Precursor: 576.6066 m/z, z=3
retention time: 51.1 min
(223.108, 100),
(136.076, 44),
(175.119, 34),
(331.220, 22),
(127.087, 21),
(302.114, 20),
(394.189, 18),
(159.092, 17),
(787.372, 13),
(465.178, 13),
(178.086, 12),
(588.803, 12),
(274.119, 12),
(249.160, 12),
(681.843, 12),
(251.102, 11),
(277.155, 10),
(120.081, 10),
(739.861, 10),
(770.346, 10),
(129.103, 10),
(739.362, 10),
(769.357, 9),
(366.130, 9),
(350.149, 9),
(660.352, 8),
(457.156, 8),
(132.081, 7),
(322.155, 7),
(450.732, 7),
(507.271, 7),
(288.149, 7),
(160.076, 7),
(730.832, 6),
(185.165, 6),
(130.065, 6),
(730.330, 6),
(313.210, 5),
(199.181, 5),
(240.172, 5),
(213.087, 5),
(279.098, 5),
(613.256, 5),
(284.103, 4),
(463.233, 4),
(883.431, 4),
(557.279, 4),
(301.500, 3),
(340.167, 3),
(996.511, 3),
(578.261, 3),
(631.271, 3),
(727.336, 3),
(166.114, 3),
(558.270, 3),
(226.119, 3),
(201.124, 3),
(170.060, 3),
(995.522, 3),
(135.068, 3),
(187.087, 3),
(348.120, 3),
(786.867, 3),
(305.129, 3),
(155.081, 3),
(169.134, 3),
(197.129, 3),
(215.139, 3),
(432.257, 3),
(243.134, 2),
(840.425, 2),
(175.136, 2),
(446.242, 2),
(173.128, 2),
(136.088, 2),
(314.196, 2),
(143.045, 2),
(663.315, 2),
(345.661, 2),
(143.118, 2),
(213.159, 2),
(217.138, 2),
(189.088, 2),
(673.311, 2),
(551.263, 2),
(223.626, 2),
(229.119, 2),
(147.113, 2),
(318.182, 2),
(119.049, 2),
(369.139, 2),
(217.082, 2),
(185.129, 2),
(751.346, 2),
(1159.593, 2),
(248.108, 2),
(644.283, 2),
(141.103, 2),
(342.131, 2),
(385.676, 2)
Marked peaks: y1+ 175.119 | y2+ 331.220 | y2++ 166.114 | y3+ 446.242 | y3++ 223.626 | y4++ 288.149 | y5++ 345.661 | y6+ 787.372 | y6++ 394.189 | y7++ 450.732 | y8++ 507.271 | y9++ 588.803 | y10++ 681.843 | y11++ 739.362 | b2+ 251.102 | b3+ 366.130 | y2-H2O+ 313.210 | y2-NH3+ 314.196 | y4-H2O+ 557.279 | y4-NH3+ 558.270 | y6-H2O+ 769.357 | y6-NH3+ 770.346 | y6-NH3++ 385.676 | y7-NH3+ 883.431 | y8-H2O+ 995.522 | y8-NH3+ 996.511 | b3-H2O+ 348.120 | a2+ 223.108 | int PD 213.087 | int YL-CO 249.160 | int DW-CO 274.119 | int YL 277.155 | int YD 279.098 | int DW 302.114 | int WY-CO 322.155 | int PDE 342.131 | int WY 350.149 | int PDED 457.156 | int WYL 463.233 | int YDW 465.178 | int DWYL 578.261 | int PDEDR 613.256 | imm(Y) 136.076 | imm(W) 159.092 | y11++ 13C 739.861
Suggested sequence: SYDWYLLPDEDRR
How sure: 99%
Molecular formula: C78H110N20O25; Precursor error: +1.7 ppm; Matched intensity: 71%; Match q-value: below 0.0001; Protein's organism: Streptomyces peucetius; Stretches of unproven order: S1-Y2

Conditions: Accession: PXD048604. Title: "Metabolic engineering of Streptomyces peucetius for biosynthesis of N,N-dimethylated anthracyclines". Sample organism: Streptomyces peucetius subsp. caesius. The protease used was trypsin. Acquisition details: instrument Q Exactive HF, fragmentation HCD.